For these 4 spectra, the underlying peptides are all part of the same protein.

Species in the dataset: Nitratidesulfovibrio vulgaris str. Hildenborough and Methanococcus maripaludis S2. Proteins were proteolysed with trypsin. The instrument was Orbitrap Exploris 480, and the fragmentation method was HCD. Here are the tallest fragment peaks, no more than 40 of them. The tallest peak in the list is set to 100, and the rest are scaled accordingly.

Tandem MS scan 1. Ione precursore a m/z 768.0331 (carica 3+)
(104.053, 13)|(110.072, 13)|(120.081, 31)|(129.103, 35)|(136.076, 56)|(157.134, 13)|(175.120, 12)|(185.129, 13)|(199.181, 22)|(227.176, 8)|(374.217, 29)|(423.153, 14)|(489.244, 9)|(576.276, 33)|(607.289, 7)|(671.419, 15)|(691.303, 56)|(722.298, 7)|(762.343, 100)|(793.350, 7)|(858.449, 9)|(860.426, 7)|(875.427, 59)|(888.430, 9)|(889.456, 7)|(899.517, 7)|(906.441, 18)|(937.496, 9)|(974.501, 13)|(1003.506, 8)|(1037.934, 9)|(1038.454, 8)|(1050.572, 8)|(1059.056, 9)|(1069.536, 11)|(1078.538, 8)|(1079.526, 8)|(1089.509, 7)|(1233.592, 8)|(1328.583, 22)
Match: WGSLYDALYGSDVIADSDGAAR 99%
Annotation: 136.076 immonium Y, 157.134 int(AL-CO), 175.120 y1, 185.129 int(AL), 374.217 y4, 423.153 int(YGSD), 489.244 y5, 576.276 y6, 607.289 b5, 691.303 y7, 762.343 y8, 793.350 b7, 875.427 y9, 888.430 b8-H2O, 906.441 b8, 974.501 y10, 1328.583 b12

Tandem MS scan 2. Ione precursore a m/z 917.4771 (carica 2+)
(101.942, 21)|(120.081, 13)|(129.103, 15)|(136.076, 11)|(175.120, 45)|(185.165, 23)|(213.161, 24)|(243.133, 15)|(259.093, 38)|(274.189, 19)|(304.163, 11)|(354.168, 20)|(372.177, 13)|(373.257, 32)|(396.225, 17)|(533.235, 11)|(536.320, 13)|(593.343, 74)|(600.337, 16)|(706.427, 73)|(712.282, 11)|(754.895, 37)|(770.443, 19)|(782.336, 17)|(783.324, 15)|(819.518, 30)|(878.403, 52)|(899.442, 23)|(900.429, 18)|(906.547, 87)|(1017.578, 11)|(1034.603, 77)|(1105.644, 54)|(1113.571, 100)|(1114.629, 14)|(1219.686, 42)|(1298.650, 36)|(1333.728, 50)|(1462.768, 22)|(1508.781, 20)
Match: EELENNAQSILGYVVR 99%
Annotation: 136.076 immonium Y, 175.120 y1, 243.133 int(EL), 259.093 b2, 274.189 y2, 354.168 b3-H2O, 372.177 b3, 373.257 y3, 536.320 y4, 593.343 y5, 706.427 y6, 712.282 b6-NH3, 782.336 b7-H2O, 783.324 b7-NH3, 819.518 y7, 906.547 y8, 1017.578 y9-NH3, 1034.603 y9, 1105.644 y10, 1219.686 y11, 1333.728 y12, 1462.768 y13

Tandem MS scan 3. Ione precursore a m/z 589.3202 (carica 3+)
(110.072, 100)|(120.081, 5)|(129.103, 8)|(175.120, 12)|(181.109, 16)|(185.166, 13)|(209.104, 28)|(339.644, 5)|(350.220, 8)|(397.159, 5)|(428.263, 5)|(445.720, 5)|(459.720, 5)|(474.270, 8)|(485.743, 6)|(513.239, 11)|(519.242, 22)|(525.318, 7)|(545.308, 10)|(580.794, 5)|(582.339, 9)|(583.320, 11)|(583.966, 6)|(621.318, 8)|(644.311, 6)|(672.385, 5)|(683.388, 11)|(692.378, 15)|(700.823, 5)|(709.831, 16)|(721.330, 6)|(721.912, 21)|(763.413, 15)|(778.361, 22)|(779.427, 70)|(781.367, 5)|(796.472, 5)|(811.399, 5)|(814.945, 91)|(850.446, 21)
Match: HADVVRYELTGPPVGR 99%
Annotation: 110.072 immonium H, 175.120 y1, 181.109 a2, 209.104 b2, 428.263 y4, 485.743 b8^2+, 525.318 y5, 582.339 y6, 583.320 precursor-H2O^3+, 621.318 b11^2+, 672.385 y12^2+, 683.388 y7, 721.912 y13^2+, 779.427 y14^2+, 796.472 y8, 814.945 y15^2+
Likely also present: VIHMNEGHSAFAGLER (3+, m/z 589.96): 350.220 b3, 474.270 y4, 545.308 y5, 692.378 y6, 763.413 y7, 781.367 b7, 850.446 y8

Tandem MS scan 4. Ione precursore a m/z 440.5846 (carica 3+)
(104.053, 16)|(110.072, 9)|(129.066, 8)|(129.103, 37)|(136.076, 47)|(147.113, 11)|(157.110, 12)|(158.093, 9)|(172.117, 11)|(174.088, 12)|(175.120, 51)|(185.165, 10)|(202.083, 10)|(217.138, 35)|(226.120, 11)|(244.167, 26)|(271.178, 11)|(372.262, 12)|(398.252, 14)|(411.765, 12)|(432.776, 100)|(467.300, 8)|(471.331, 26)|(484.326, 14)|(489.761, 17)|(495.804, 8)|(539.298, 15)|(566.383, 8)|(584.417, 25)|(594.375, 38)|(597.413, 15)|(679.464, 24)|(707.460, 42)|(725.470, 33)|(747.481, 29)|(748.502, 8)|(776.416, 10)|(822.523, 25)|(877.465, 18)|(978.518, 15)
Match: NSGAGSVYIVKPK 99%
Annotation: 129.103 y1-H2O, 136.076 immonium Y, 147.113 y1, 174.088 a2, 202.083 b2, 244.167 y2, 372.262 y3, 471.331 y4, 495.804 y9^2+, 584.417 y5, 747.481 y6
Likely also present: RQLPVLR (2+, m/z 441.29): 175.120 y1, 398.252 b3, 484.326 y4, 594.375 b5, 597.413 y5, 707.460 b6, 725.470 y6

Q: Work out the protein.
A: Malate synthase G (glcB, Q72E78, Nitratidesulfovibrio vulgaris).

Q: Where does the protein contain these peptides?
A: WGSLYDALYGSDVIADSDGAAR (135-156), HADVVRYELTGPPVGR (187-202), NSGAGSVYIVKPK (388-400), EELENNAQSILGYVVR (597-612).

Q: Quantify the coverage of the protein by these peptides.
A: 67 of 729 residues (9%).